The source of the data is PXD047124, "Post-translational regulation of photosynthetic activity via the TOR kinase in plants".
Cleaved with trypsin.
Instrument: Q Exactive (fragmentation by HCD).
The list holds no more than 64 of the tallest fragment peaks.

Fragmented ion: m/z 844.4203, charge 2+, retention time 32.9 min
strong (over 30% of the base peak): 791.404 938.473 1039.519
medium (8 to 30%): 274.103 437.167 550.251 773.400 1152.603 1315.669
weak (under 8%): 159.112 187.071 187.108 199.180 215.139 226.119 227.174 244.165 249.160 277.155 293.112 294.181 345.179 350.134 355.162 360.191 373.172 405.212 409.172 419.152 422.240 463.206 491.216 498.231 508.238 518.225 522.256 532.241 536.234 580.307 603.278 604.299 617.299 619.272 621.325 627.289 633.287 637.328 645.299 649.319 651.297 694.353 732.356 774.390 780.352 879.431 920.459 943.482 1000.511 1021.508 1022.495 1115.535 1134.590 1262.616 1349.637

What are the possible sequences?
#1 VSGEYLTFPGGGTQFK (prob. 0.99)

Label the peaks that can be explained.
mz,ion
791.404,y8
1039.519,y10
938.473,y9
1152.603,y11
773.400,y8-H2O
274.103,int(SGE)
1315.669,y12
437.167,int(SGEY)
373.172,b4
694.353,y7
350.134,int(GEY)
226.119,b3-H2O
345.179,a4
187.108,b2
508.238,a5
277.155,y2-NH3
187.071,int(GE)
536.234,b5
498.231,int(PGGGTQ)
293.112,int(EY)
732.356,b7-H2O
637.328,y6
649.319,b6
1021.508,y10-H2O
159.112,a2
1134.590,y11-H2O
621.325,a6
580.307,y5
355.162,b4-H2O
294.181,y2
518.225,b5-H2O
215.139,int(LT)
1022.495,y10-NH3
422.240,y3
920.459,y9-H2O
879.431,b8-H2O
405.212,y3-NH3

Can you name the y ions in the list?
y2, y3, y5, y6, y7, y8, y9, y10, y11 and y12.

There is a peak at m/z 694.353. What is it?
mz=694.353; ion=y7; description=the last 7 residues (GGGTQFK), charge 1+